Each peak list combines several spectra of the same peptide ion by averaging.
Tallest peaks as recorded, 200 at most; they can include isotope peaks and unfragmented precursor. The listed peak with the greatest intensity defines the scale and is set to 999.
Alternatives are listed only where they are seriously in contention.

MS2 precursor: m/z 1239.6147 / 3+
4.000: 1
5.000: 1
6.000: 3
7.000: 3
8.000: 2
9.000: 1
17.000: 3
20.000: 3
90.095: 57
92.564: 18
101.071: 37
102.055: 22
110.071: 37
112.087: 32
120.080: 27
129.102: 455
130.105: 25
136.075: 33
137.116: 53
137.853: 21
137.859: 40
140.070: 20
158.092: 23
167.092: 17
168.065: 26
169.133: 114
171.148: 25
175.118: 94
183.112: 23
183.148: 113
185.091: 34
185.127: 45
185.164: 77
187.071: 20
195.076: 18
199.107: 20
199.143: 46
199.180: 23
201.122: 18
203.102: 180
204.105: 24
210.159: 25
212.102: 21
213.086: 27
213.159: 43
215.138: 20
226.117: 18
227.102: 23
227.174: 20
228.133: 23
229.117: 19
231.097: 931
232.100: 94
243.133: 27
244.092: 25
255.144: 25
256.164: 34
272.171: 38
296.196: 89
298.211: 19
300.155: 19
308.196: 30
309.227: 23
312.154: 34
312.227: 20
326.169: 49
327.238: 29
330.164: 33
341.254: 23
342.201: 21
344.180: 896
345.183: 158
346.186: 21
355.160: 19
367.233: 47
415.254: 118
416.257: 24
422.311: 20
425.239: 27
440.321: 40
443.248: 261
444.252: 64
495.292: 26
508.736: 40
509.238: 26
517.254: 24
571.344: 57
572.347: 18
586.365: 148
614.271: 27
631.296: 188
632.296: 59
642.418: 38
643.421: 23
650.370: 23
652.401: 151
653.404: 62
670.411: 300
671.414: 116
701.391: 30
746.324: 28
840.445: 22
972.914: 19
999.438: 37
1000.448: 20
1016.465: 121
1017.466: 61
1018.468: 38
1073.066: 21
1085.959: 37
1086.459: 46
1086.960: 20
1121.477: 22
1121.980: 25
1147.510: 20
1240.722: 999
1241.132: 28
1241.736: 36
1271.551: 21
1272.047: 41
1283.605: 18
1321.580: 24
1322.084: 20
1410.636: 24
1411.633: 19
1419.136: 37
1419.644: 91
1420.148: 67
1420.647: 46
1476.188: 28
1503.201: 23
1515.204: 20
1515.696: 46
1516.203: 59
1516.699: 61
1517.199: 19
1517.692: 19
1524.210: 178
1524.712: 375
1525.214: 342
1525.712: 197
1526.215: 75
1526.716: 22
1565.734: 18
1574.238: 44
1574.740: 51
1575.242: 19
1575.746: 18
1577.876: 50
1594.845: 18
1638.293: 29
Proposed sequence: TELVKVPLPVVAQTAPEQQEENNADNRDNGGMPR
Match confidence: 90%
Other candidates: none close
Mods: none
Theoretical neutral mass: 3715.8224 Da
Protein's organism: Escherichia coli
Residues the ladder does not order: T1-E2, P7-L8, P9-V11, A12-T14, P16-E17, Q18-D25, N26-R27, G30-M32
Ions assigned:
101.071,Q immonium
102.055,E immonium
112.087,R-NH3 immonium
158.092,y1-NH3
171.148,int(VV-CO)
175.118,y1
185.164,int(LV-CO)
187.071,int(AD)
199.107,int(PE-CO)
199.143,int(VV)
203.102,a2
204.105,a2 isotope
213.086,b2-H2O
213.159,int(LV)
215.138,int(EL-CO)
227.102,int(PE)
231.097,b2
232.100,b2 isotope
243.133,int(EL)
244.092,int(EN)
255.144,y2-NH3
272.171,y2
296.196,int(PVV)
308.196,int(PLP)
326.169,b3-H2O
327.238,int(VKV)
341.254,int(LVK)
342.201,int(ELV)
344.180,b3
345.183,b3 isotope
346.186,b3 2nd isotope
355.160,int(PEQ)
367.233,int(PVVA)
415.254,a4
416.257,a4 isotope
425.239,b4-H2O
440.321,int(LVKV)
443.248,b4
444.252,b4 isotope
495.292,int(PVVAQ)
508.736,y9^2
509.238,y9^2 isotope
517.254,y5
571.344,b5
572.347,b5 isotope
614.271,y6-NH3
631.296,y6
632.296,y6 isotope
642.418,a6
643.421,a6 isotope
652.401,b6-H2O
653.404,b6-H2O isotope
670.411,b6
671.414,b6 isotope
746.324,y7
972.914,y17^2
999.438,y9-NH3
1000.448,y9-NH3 isotope
1016.465,y9
1017.466,y9 isotope
1018.468,y9 2nd isotope
1085.959,y19^2
1086.459,y19^2 isotope
1086.960,y19^2 2nd isotope
1121.477,y20^2
1121.980,y20^2 isotope
1271.551,y23^2
1272.047,y23^2 isotope
1410.636,y26-NH3^2
1419.136,y26^2
1419.644,y26^2 isotope
1420.148,y26^2 2nd isotope
1420.647,y26^2 3rd isotope
1515.204,y28-H2O^2
1515.696,y28-NH3^2
1516.203,y28-NH3^2 isotope
1516.699,y28-NH3^2 2nd isotope
1517.199,y28-NH3^2 3rd isotope
1524.210,y28^2
1524.712,y28^2 isotope
1525.214,y28^2 2nd isotope
1525.712,y28^2 3rd isotope

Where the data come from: The origin of the sample is Escherichia coli. Acquired with HCD fragmentation.